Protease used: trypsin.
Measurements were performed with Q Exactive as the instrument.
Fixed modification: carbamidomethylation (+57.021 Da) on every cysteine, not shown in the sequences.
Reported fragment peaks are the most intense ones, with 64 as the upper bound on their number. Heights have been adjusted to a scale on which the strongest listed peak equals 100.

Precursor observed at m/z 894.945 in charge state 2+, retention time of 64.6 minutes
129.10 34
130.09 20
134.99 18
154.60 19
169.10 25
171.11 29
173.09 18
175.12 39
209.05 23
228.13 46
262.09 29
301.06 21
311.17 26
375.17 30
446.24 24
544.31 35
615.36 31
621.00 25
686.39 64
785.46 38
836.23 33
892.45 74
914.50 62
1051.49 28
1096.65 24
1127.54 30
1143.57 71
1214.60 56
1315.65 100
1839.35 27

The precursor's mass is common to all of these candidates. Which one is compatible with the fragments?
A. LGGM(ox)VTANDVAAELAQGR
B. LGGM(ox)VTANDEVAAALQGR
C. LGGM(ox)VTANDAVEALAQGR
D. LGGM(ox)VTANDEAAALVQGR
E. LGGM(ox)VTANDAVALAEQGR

B
The b and y ion matches total 9 for A, 12 for B, 10 for C, 9 for D and 8 for E.

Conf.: 0.99
What each peak is:
* 1315.65 = y13
* 1143.57 = y11
* 686.39 = y7
* 914.50 = y9
* 1214.60 = y12
* 228.13 = b3
* 175.12 = y1
* 785.46 = y8
* 544.31 = y5
* 615.36 = y6
* 375.17 = b4
* 171.11 = b2
* 311.17 = b4-CH4SO
* 173.09 = int. TA